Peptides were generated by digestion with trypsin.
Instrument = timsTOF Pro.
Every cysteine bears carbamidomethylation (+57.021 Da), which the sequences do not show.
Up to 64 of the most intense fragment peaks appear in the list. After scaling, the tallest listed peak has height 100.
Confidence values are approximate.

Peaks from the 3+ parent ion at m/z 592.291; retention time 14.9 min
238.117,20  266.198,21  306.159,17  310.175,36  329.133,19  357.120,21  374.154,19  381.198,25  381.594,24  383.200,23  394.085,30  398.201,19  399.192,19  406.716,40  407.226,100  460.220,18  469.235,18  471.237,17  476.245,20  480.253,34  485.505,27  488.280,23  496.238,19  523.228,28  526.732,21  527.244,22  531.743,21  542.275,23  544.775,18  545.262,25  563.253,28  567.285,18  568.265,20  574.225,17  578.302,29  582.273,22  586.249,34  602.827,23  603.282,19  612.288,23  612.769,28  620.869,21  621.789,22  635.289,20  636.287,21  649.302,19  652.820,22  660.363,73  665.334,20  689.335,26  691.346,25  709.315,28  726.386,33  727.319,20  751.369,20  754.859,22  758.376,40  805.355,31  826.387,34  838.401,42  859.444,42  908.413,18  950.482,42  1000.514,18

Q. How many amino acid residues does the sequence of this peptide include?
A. The peptide has 15 residues.

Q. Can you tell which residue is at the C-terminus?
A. K, lysine.

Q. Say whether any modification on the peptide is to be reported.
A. Yes. Present: oxidation on M10.

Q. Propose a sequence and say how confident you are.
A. VCSVHKDPQM[Oxidation]AVPYK
Confidence in the match: 99%

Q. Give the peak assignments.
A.
- y2, 310.175
- y3, 407.226
- y11^2, 665.334
- y14^2, 838.401
- b7, 826.387
- b11^2, 635.289
- y9-CH4SO, 1000.514

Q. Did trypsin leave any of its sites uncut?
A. 1; cleavage was missed after K6.

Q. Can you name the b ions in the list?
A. b7 and b11.

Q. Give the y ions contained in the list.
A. y2, y3, y11 and y14.